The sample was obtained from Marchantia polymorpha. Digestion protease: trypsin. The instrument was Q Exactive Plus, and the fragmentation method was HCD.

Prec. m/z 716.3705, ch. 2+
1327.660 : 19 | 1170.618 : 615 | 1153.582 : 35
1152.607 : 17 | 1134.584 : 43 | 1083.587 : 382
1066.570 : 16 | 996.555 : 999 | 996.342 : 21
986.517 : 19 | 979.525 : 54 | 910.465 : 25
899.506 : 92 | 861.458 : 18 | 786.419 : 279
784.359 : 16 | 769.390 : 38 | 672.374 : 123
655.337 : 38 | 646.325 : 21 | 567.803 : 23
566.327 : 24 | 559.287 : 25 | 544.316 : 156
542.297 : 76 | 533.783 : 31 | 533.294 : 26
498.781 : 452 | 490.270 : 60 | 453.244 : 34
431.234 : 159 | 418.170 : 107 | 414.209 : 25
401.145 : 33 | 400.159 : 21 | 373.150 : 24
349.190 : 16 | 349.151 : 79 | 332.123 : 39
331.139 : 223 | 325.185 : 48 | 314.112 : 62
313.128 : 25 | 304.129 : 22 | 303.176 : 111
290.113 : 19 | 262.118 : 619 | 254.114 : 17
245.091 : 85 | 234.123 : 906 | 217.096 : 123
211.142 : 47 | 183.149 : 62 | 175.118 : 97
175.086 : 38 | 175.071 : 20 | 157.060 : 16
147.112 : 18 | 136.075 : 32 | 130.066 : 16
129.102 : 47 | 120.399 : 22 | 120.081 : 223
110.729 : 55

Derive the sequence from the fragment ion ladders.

Converting the precursor at m/z 716.3705 (2+) to neutral mass gives 1430.726 Da.

The y-ion series, read from the C-terminus, with a start of 19.018 (water plus a proton):
y1 175.118: +156.100 = R
y2 303.176: +128.058 = Q
y3 431.234: +128.058 = Q
y4 544.316: +113.082 = L/I
y5 672.374: +128.058 = Q
y6 786.419: +114.045 = N
y7 899.506: +113.087 = L/I
y8 996.555: +97.049 = P
y9 1083.587: +87.032 = S
y10 1170.618: +87.031 = S
From the end of the y ladder to the whole peptide (MH+): 261.12 = a gap (could be F + N, in either order)

Take a proton (1.007) as the start and read the b series from the N-terminus:
b2 262.118: +261.111 = a gap (could be F + N, in either order)
b3 349.151: +87.033 = S

Sequence with mass gaps: <gap 261.111>SSPLNQLQQR. Leu and Ile weigh the same, so both are written L.

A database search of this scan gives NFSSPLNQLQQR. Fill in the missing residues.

NF weighs 261.111, for the gap of 261.111.
Calculated mass 1430.727 Da; observed 1430.726 Da.

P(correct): 0.99
Peak assignments:
* 120.081 = immonium F
* 157.060 = internal SS-18
* 175.071 = internal SS
* 175.118 = y1
* 183.149 = internal PL-28
* 211.142 = internal PL
* 234.123 = a2
* 245.091 = b2-17
* 262.118 = b2
* 303.176 = y2
* 325.185 = internal PLN
* 331.139 = b3-18
* 332.123 = b3-17
* 349.151 = b3
* 414.209 = y3-17
* 418.170 = b4-18
* 431.234 = y3
* 453.244 = internal PLNQ
* 490.270 = y8-17^2+
* 498.781 = y8^2+
* 533.294 = y9-18^2+
* 533.783 = y9-17^2+
* 542.297 = y9^2+
* 544.316 = y4
* 566.327 = internal PLNQL
* 672.374 = y5
* 769.390 = y6-17
* 786.419 = y6
* 899.506 = y7
* 979.525 = y8-17
* 996.555 = y8
* 1066.570 = y9-17
* 1083.587 = y9
* 1152.607 = y10-18
* 1153.582 = y10-17
* 1170.618 = y10